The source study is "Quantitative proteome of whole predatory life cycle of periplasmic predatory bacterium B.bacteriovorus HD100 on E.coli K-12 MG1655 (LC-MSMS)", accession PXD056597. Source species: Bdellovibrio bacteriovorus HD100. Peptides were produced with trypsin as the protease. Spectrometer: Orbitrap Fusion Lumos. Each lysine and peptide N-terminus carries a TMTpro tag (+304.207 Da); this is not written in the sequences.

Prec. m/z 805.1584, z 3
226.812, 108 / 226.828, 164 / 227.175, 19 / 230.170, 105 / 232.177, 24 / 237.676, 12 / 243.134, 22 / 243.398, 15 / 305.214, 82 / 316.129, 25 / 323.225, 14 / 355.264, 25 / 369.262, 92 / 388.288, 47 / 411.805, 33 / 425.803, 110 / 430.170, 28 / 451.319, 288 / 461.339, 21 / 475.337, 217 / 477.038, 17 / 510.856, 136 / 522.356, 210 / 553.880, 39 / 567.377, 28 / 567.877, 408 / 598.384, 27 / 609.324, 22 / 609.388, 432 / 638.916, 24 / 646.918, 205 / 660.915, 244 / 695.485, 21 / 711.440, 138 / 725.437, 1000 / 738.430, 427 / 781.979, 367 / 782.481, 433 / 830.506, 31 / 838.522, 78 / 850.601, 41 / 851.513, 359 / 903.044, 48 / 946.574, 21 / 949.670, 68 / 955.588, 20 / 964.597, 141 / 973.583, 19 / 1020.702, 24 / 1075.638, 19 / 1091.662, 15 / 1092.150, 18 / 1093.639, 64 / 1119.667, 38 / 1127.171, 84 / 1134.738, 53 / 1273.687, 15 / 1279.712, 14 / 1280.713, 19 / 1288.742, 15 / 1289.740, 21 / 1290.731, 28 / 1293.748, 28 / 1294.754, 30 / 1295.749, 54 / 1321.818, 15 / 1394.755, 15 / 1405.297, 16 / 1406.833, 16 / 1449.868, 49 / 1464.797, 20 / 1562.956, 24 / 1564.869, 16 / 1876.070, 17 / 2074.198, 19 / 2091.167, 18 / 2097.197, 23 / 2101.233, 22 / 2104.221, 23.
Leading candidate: KIVANWEIIESAK (almost certain)
Modifications: only the fixed ones
Explained intensity: 76%
Species: Bdellovibrio bacteriovorus
Observed mass: 2412.453 Da
Residues the ladder does not order: none
What each peak is:
- 227.175: int II
- 243.134: int EI
- 305.214: whole tag
- 316.129: int WE
- 369.262: b1(2+)
- 425.803: b2(2+)
- 430.170: int NWE
- 451.319: y1
- 475.337: b3(2+)
- 510.856: b4(2+)
- 522.356: y2
- 567.877: b5(2+)
- 609.388: y3
- 660.915: b6(2+)
- 725.437: b7(2+)
- 738.430: y4
- 781.979: b8(2+)
- 782.481: b8(2+) M+1
- 838.522: b9(2+)
- 850.601: b2
- 851.513: y5
- 903.044: b10(2+)
- 949.670: b3
- 964.597: y6
- 1020.702: b4
- 1075.638: y7-H2O
- 1093.639: y7
- 1134.738: b5
- 1279.712: y8
- 1280.713: y8 M+1
- 1449.868: b7
- 1464.797: y10
- 1562.956: b8